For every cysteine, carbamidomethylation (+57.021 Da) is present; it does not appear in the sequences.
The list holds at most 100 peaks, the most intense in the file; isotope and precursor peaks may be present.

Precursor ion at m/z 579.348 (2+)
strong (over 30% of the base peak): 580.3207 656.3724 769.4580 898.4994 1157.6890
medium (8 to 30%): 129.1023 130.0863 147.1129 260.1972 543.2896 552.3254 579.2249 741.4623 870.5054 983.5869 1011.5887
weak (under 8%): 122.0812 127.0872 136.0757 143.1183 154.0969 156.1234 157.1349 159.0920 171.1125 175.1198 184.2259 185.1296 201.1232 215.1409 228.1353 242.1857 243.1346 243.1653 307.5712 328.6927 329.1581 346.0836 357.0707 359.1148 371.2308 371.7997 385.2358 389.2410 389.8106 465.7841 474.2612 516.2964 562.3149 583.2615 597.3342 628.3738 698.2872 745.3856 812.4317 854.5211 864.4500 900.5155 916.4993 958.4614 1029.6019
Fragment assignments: 147.1129 (y1 +K) | 260.1972 (y2 +L) | 389.2410 (y3 +Q(+0.98)) | 916.4993 (y7) | 242.1857 (b2 +LK) | 371.2308 (b3 +E) | 769.4580 (b6 +LRE) | 385.2358 (b6 2+) | 898.4994 (b7 +Q(+0.98)) | 1011.5887 (b8 +L) | 129.1023 (y1-H2O) | 130.0863 (y1-NH3) | 656.3724 (y5-H2O) | 328.6927 (y5-H2O 2+) | 741.4623 (a6) | 870.5054 (a7) | 983.5869 (a8) | 1157.6890 (parent) | 215.1409 (EL-CO internal) | 243.1346 (EL internal)
Possible identities:
* LKELREQ(+0.98)LK [75%]
* EILKERELK [15%]
* LKERLEQ(+0.98)LK [5%]
Measured neutral mass: 1156.681 Da

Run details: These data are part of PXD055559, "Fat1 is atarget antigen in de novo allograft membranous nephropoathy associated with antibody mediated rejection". The biological material was derived from Homo sapiens. Recorded for this sample: material: kidney allograft glomeruli (laser-microdissected, FFPE). Peptides were produced with trypsin as the protease. For these measurements the instrument was Q Exactive.